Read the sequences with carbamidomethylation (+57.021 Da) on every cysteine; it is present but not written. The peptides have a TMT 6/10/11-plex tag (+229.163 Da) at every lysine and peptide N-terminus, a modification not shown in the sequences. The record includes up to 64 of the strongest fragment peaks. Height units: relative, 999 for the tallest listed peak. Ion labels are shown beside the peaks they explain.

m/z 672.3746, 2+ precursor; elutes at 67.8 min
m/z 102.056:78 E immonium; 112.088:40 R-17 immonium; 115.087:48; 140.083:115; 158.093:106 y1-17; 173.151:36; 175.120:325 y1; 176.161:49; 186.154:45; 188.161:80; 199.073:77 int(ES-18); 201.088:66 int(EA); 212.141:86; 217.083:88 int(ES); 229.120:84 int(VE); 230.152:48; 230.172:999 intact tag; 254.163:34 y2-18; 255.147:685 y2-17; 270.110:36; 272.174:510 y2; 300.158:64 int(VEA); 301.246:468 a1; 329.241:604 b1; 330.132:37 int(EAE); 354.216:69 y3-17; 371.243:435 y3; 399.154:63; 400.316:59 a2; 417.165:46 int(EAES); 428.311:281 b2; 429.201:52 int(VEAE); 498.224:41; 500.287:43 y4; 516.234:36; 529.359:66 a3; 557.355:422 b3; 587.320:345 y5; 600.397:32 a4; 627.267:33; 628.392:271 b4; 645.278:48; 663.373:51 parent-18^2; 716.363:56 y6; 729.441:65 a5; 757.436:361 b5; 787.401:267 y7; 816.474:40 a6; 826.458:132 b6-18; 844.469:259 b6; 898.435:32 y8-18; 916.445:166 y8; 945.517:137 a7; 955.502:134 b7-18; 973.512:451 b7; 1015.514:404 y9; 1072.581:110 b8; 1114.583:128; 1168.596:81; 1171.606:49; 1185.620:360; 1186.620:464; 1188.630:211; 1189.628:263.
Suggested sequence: VVEAESEVPR
Probability: 99%
Modifications: only the fixed ones
Formula: C55[13C]4H99N14[15N]O20
Precursor mass error: +3.8 ppm
Intensity explained: 80%
Species: Desulfitobacterium hafniense
Observed mass: 1342.735 Da
Order taken from the database: none

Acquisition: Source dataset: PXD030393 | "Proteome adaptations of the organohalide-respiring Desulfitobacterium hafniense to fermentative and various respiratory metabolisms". Organism: Desulfitobacterium hafniense DCB-2. Sample conditions: strain: DCB-2; material: cells; extract: OFF-Gel peptide fraction; fraction: 01. Proteins were subjected to digestion with trypsin. Measured on Orbitrap Fusion Lumos (HCD).